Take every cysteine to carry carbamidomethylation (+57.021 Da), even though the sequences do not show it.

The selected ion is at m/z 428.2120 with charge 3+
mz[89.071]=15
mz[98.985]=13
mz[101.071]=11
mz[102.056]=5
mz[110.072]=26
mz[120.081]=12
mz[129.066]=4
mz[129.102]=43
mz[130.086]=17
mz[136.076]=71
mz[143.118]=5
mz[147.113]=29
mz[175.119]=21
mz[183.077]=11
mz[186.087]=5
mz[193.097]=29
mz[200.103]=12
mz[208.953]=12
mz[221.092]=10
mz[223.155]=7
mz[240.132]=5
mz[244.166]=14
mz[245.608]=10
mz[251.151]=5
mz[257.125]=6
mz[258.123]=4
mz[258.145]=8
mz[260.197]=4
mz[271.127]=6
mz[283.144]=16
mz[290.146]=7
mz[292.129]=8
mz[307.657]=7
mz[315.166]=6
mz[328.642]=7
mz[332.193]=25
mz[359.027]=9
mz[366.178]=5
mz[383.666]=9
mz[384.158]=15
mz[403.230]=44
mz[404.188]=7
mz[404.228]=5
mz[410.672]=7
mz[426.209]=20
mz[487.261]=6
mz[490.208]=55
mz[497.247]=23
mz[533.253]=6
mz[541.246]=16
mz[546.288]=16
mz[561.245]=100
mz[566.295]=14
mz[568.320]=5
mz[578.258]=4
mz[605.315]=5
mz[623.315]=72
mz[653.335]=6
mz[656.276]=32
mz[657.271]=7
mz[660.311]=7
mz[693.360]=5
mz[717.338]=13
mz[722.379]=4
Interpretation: RM[Oxidation]ADAVGYAGQK (confidence 99%)
PTMs: oxidation on M2
Chemical formula: C53H87N17O18S
Monoisotopic mass: 1281.6136 Da
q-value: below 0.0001
Organism: Arabidopsis thaliana
Neutral mass: 1281.614 Da
Order not shown by the fragments: R1-D4, G10-Q11
Identified fragments:
mz[89.071]=15 ?
mz[98.985]=13 ?
mz[101.071]=11 immonium Q
mz[102.056]=5 ?
mz[110.072]=26 ?
mz[120.081]=12 ?
mz[129.066]=4 internal-AG
mz[129.102]=43 y_1-18
mz[130.086]=17 y_1-17
mz[136.076]=71 immonium Y
mz[143.118]=5 ?
mz[147.113]=29 y_1
mz[175.119]=21 ?
mz[183.077]=11 ?
mz[186.087]=5 internal-GQ
mz[193.097]=29 internal-GY-28
mz[200.103]=12 ?
mz[208.953]=12 ?
mz[221.092]=10 internal-GY
mz[223.155]=7 ?
mz[240.132]=5 ?
mz[244.166]=14 ?
mz[245.608]=10 b_4(2+)
mz[251.151]=5 ?
mz[257.125]=6 internal-AGQ
mz[258.123]=4 ?
mz[258.145]=8 y_2-17
mz[260.197]=4 ?
mz[271.127]=6 ?
mz[283.144]=16 ?
mz[290.146]=7 ?
mz[292.129]=8 internal-GYA
mz[307.657]=7 ?
mz[315.166]=6 y_3-17
mz[328.642]=7 ?
mz[332.193]=25 y_3
mz[359.027]=9 ?
mz[366.178]=5 ?
mz[383.666]=9 ?
mz[384.158]=15 ?
mz[403.230]=44 y_4
mz[404.188]=7 ?
mz[404.228]=5 ?
mz[410.672]=7 ?
mz[426.209]=20 b_4-64
mz[487.261]=6 ?
mz[490.208]=55 b_4
mz[497.247]=23 b_5-64
mz[533.253]=6 a_5
mz[541.246]=16 ?
mz[546.288]=16 ?
mz[561.245]=100 b_5
mz[566.295]=14 y_5
mz[568.320]=5 ?
mz[578.258]=4 ?
mz[605.315]=5 ?
mz[623.315]=72 y_6
mz[653.335]=6 b_7-64
mz[656.276]=32 ?
mz[657.271]=7 ?
mz[660.311]=7 b_6
mz[693.360]=5 ?
mz[717.338]=13 b_7
mz[722.379]=4 y_7

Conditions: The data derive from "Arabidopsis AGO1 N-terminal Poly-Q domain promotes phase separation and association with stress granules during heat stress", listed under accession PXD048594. Material from Arabidopsis thaliana was analysed. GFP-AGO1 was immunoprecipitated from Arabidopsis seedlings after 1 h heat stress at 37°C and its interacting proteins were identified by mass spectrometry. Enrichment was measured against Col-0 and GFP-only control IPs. Digestion was done with trypsin. The data come from Q Exactive Plus.